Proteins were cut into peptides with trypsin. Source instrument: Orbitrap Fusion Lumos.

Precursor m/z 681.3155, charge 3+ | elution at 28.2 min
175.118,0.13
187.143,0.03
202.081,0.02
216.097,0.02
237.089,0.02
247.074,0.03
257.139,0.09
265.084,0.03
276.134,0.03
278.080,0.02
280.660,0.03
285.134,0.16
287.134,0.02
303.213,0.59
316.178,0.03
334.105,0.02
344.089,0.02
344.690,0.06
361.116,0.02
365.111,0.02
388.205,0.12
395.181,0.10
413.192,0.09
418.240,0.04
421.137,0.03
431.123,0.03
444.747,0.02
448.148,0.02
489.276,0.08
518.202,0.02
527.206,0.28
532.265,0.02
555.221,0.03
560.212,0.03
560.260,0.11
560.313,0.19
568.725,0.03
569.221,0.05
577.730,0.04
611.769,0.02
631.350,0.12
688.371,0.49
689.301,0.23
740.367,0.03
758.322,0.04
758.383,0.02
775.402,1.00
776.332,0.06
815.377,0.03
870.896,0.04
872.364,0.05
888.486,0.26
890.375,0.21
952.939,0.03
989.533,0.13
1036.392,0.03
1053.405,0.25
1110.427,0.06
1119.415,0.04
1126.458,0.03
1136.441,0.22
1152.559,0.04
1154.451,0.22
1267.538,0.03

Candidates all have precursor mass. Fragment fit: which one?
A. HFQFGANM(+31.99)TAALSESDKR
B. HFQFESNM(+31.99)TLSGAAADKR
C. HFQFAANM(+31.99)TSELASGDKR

Answer: B
Matches (b and y ions) = 8 for A, 29 for B and 9 for C.

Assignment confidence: 90%
Marked peaks: 775.402 -> y8 | 303.213 -> y2 | 688.371 -> y7 | 527.206 -> b8^2 | 888.486 -> y9 | 1053.405 -> b8 | 689.301 -> b5 | 1154.451 -> b9 | 1136.441 -> b9-18 | 890.375 -> b7 | 560.313 -> y5 | 285.134 -> b2 | 989.533 -> y10 | 175.118 -> y1 | 631.350 -> y6 | 388.205 -> y8^2 | 560.260 -> b4 | 395.181 -> b3-18 | 257.139 -> a2 | 413.192 -> b3 | 489.276 -> y4 | 776.332 -> b6 | 344.690 -> y7^2 | 872.364 -> b7-18 | 569.221 -> b9-17^2 | 758.322 -> b6-18 | 577.730 -> b9^2 | 418.240 -> y3 | 1152.559 -> y11 | 870.896 -> y16-17^2 | 316.178 -> y6^2 | 1126.458 -> a9 | 1267.538 -> b10 | 568.725 -> b9-18^2 | 276.134 -> internal FQ | 247.074 -> internal M(+31.99)T-18 | 815.377 -> y15^2 | 280.660 -> y5^2 | 265.084 -> internal M(+31.99)T | 952.939 -> y17^2 | 278.080 -> internal NM(+31.99) | 237.089 -> internal M(+31.99)T-28 | 532.265 -> a4 | 202.081 -> internal SN | 518.202 -> b8-18^2 | 216.097 -> internal SGA | 365.111 -> internal SNM(+31.99) | 287.134 -> internal SGAA | 444.747 -> y9^2 | 758.383 -> y8-17